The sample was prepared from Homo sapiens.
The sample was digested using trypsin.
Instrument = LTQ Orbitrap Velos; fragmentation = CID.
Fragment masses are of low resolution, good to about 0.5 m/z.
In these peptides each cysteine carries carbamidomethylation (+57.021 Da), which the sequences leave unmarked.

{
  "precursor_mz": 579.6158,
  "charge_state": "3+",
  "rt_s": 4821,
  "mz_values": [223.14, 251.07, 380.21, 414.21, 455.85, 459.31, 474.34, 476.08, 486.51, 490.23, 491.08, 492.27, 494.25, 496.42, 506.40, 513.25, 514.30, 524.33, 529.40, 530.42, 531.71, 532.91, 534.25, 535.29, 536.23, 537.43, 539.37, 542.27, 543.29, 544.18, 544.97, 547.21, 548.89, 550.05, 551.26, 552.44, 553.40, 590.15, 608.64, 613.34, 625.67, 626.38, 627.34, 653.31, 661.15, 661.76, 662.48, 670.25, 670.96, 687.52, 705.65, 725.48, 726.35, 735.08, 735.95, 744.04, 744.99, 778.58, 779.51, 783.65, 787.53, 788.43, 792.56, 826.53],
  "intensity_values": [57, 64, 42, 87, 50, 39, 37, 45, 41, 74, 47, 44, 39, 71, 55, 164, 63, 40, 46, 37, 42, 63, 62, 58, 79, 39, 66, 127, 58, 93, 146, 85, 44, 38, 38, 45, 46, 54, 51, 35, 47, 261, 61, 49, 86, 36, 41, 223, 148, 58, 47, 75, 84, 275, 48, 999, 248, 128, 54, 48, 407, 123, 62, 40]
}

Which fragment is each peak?
y3 +QTR[Label:13C(6)15N(4)] at 414.21, y4 +V at 513.25, y5 +L at 626.38, y6 +V at 725.48, y7 +T at 826.53, y11++ at 670.25, y12++ +F at 744.04, y13++ +S at 787.53, b2 +YS at 251.07, b12++ at 726.35, y12-H2O++ at 735.08, y13-H2O++ at 778.58, b9-H2O++ at 547.21, y4 isotope at 514.30, y5 isotope at 627.34

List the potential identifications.
1) YSFCTDHTVLVQTR[Label:13C(6)15N(4)] (confidence 0.99)